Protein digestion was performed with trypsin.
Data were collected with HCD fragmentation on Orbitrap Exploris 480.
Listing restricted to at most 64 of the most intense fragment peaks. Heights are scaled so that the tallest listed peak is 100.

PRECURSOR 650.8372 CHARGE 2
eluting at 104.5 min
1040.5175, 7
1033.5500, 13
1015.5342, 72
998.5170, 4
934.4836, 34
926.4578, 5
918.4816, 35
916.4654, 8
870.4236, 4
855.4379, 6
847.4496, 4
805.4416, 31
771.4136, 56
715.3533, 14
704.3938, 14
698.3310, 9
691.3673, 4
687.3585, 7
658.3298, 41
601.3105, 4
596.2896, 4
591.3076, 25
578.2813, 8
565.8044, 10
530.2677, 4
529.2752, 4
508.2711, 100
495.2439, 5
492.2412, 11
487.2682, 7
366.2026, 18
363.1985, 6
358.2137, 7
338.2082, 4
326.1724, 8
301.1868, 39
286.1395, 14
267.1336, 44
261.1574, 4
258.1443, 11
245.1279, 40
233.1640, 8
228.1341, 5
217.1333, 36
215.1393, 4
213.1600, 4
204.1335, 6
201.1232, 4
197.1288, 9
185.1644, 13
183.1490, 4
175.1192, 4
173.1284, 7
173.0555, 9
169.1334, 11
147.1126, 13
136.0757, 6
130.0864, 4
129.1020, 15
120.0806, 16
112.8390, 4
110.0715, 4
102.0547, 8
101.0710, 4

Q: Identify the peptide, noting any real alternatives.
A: DGLPFIGNWPGK (high)

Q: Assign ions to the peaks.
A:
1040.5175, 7 [none]
1033.5500, 13 [none]
1015.5342, 72 [y9]
998.5170, 4 [y9-NH3]
934.4836, 34 [none]
926.4578, 5 [none]
918.4816, 35 [y8]
916.4654, 8 [none]
870.4236, 4 [none]
855.4379, 6 [none]
847.4496, 4 [none]
805.4416, 31 [none]
771.4136, 56 [y7]
715.3533, 14 [internal PFIGNW]
704.3938, 14 [none]
698.3310, 9 [none]
691.3673, 4 [none]
687.3585, 7 [none]
658.3298, 41 [y6]
601.3105, 4 [y5]
596.2896, 4 [none]
591.3076, 25 [none]
578.2813, 8 [none]
565.8044, 10 [none]
530.2677, 4 [none]
529.2752, 4 [internal PFIGN]
508.2711, 100 [y9++]
495.2439, 5 [none]
492.2412, 11 [none]
487.2682, 7 [y4]
366.2026, 18 [none]
363.1985, 6 [none]
358.2137, 7 [internal LPF]
338.2082, 4 [none]
326.1724, 8 [none]
301.1868, 39 [y3]
286.1395, 14 [b3]
267.1336, 44 [none]
261.1574, 4 [internal FI]
258.1443, 11 [a3]
245.1279, 40 [internal PF]
233.1640, 8 [internal FI-CO]
228.1341, 5 [none]
217.1333, 36 [internal PF-CO]
215.1393, 4 [none]
213.1600, 4 [none]
204.1335, 6 [y2]
201.1232, 4 [none]
197.1288, 9 [none]
185.1644, 13 [none]
183.1490, 4 [none]
175.1192, 4 [none]
173.1284, 7 [none]
173.0555, 9 [b2]
169.1334, 11 [none]
147.1126, 13 [y1]
136.0757, 6 [none]
130.0864, 4 [y1-NH3]
129.1020, 15 [y1-H2O]
120.0806, 16 [immonium F]
112.8390, 4 [none]
110.0715, 4 [none]
102.0547, 8 [none]
101.0710, 4 [none]

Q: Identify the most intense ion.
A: The ion observed at m/z 508.2711 is y9++. It represents the last 9 residues (PFIGNWPGK), charge 2+.

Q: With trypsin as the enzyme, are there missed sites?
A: None.

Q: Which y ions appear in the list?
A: y1, y2, y3, y4, y5, y6, y7, y8 and y9.